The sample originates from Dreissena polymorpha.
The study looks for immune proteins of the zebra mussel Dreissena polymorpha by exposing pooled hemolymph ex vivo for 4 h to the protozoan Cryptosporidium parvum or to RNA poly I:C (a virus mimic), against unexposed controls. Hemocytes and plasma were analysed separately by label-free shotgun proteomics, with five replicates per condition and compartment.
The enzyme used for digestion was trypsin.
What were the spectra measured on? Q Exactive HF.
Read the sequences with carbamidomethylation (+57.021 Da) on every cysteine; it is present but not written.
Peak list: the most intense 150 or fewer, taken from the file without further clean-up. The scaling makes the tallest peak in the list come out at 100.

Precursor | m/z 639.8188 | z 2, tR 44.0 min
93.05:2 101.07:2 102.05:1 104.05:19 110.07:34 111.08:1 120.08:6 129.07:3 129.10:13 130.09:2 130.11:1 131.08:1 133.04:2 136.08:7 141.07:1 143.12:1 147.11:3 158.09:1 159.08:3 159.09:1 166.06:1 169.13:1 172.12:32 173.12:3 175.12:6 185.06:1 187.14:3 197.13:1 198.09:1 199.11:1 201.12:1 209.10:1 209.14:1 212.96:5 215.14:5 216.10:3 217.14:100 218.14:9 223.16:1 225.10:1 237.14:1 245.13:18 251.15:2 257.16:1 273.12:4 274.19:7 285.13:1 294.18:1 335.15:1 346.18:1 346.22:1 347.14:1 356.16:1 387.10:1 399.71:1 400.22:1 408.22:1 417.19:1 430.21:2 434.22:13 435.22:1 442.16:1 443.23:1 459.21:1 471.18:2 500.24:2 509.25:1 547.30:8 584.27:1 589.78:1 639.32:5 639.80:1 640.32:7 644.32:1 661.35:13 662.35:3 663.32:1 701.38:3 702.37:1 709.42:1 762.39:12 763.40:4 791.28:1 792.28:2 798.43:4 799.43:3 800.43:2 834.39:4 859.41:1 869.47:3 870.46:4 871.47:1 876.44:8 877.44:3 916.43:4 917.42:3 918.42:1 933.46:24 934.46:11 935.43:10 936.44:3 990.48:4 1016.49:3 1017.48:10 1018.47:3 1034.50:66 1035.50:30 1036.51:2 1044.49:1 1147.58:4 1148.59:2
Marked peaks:
  274.19 y2 +RV
  434.22 y3 +C
  547.30 y4 +I
  661.35 y5 +N
  762.39 y6 +T
  876.44 y7 +N
  933.46 y8 +G
  1034.50 y9 +T
  1147.58 y10 +I
  245.13 b2 +MI
  346.18 b3 +T
  257.16 y2-NH3
  417.19 y3-NH3
  644.32 y5-NH3
  859.41 y7-NH3
  430.21 y7-NH3(2+)
  916.43 y8-NH3
  1016.49 y9-H2O
  1017.48 y9-NH3
  509.25 y9-NH3(2+)
  217.14 a2
  131.08 internal-TG-CO
  141.07 internal-TG-H2O
  159.08 internal-TG
  187.14 internal-IT-CO
  197.13 internal-IT-H2O
  198.09 internal-NT-H2O
  215.14 internal-IT
  216.10 internal-NT
  273.12 internal-TGN
  443.23 internal-NTNI
  104.05 imm. M
  133.04 imm. C(cam)
  218.14 a2 isotope
  435.22 y3 isotope
  662.35 y5 isotope
  763.40 y6 isotope
  877.44 y7 isotope
  934.46 y8 isotope
  1035.50 y9 isotope
  1036.51 y9 2nd isotope
  1148.59 y10 isotope
Candidates, best first:
* MITGNTNICRV [high]
Modified residues: only the fixed ones
Mass error: +0.8 ppm
Bonds covered: 9 of 10
Precursor neutral mass: 1277.623 Da
Order not shown by the fragments: R10-V11